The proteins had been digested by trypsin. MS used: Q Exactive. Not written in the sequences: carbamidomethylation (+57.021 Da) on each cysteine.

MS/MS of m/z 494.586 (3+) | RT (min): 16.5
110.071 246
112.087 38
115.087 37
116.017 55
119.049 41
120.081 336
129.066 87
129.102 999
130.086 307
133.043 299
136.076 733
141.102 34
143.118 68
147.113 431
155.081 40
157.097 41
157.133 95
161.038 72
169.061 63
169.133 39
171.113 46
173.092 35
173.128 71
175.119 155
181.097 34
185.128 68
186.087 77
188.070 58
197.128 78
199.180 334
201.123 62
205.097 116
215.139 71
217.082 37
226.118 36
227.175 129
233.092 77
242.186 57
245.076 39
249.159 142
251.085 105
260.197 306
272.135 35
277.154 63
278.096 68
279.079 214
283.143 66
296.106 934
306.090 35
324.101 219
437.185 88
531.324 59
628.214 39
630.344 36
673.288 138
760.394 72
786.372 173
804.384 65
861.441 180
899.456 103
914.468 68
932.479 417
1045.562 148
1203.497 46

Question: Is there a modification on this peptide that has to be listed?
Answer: None.

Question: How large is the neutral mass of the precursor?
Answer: The m/z less the proton mass (1.00728), all multiplied by 3, is 1480.736 Da.

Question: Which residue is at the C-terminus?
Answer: Lysine, i.e. K.

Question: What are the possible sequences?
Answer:
#1 CYIIATNDRDLK | 0.99

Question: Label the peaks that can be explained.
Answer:
- Imm-R-NH3, 112.087
- y1-H2O, 129.102
- y1-NH3, 130.086
- a1, 133.043
- Imm-Y, 136.076
- y1, 147.113
- int(AT-H2O), 155.081
- int(IA-CO), 157.133
- int(AT), 173.092
- int(IA), 185.128
- int(II-CO), 199.180
- int(II), 227.175
- y2-H2O, 242.186
- int(YI-CO), 249.159
- y2, 260.197
- int(DR), 272.135
- int(YI), 277.154
- a2, 296.106
- b2-H2O, 306.090
- b2, 324.101
- b3, 437.185
- y4, 531.324
- y6, 760.394
- y7, 861.441
- y8-H2O, 914.468
- y8, 932.479
- y9, 1045.562

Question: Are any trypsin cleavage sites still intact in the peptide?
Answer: 1 found, after R9.

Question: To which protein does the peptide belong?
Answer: rRNA-processing protein FCF1, putative (PF3D7_0818400, C0H4V7), residues 156 to 167.

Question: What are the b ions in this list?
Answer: b2 and b3.

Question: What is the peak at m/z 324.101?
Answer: The peak at m/z 324.101 comes from b2, that is, the first 2 residues (CY), charge 1+.